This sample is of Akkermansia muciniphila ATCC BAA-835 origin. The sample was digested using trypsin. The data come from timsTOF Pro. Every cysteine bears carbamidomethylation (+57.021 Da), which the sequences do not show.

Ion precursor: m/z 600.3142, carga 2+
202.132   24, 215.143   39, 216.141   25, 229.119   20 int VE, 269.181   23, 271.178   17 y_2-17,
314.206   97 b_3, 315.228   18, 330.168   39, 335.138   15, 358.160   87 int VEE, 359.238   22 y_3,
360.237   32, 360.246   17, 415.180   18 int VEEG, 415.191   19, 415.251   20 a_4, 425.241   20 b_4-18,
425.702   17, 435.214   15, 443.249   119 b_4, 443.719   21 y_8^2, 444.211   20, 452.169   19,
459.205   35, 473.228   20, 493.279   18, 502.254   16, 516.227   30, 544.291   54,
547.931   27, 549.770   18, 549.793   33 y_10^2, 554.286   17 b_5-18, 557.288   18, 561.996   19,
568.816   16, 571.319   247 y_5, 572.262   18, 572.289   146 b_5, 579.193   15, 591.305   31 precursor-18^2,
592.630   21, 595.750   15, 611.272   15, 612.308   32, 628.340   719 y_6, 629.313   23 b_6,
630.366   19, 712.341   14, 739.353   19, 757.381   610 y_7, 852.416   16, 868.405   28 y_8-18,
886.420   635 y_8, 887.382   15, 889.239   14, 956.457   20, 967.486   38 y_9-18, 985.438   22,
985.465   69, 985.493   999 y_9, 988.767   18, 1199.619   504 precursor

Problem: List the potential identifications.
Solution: TIVEEGPDAIR [99%]

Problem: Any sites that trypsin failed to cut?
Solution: Missed cleavages: none.

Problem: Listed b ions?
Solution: b3, b4, b5 and b6.

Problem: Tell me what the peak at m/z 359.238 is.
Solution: m/z 359.238 is identified as y_3, representing the last 3 residues (AIR), charge 1+.

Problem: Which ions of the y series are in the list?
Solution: y3, y5, y6, y7, y8, y9 and y10.